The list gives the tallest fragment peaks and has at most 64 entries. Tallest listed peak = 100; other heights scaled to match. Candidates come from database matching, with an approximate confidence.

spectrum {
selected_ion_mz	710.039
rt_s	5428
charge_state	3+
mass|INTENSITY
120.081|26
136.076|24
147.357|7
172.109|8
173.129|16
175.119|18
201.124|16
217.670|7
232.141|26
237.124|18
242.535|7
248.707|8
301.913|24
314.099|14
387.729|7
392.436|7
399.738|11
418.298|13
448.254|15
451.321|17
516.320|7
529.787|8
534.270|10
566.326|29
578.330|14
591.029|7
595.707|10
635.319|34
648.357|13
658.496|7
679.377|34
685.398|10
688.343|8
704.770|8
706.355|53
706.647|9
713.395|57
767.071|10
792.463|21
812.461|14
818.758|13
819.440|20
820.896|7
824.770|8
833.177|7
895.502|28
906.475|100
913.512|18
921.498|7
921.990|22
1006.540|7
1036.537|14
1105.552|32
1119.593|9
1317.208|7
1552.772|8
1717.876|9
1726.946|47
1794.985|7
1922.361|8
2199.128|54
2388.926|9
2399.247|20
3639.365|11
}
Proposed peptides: {"[TMTpro]-LC[Carbamidomethyl]TLDESVSLATMIDR": "98%"}
Chemical formula: C83[13C]7H155N21[15N]2O31S2
Calculated monoisotopic mass: 2127.0876 Da
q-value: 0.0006
Measured neutral mass: 2127.095 Da
Ion assignments: y1 +R = 175.119, y4 +MID = 534.270, y5 +T = 635.319, y6 +A = 706.355, y7 +L = 819.440, y8 +S = 906.475, b1 +[TMTpro]-L = 418.298, b2 +C[Carbamidomethyl] = 578.330, b3 +T = 679.377, b4 +L = 792.463, b6 +DE = 1036.537, y6-H2O = 688.343, b7-H2O = 1105.552

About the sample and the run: Samples were multiplexed with TMT labelling, so each run holds several conditions. Experimental condition: organism: Homo sapiens; strain: H1299; material: cells. The proteins had been digested by trypsin. The mass spectrometer was Q Exactive HF-X.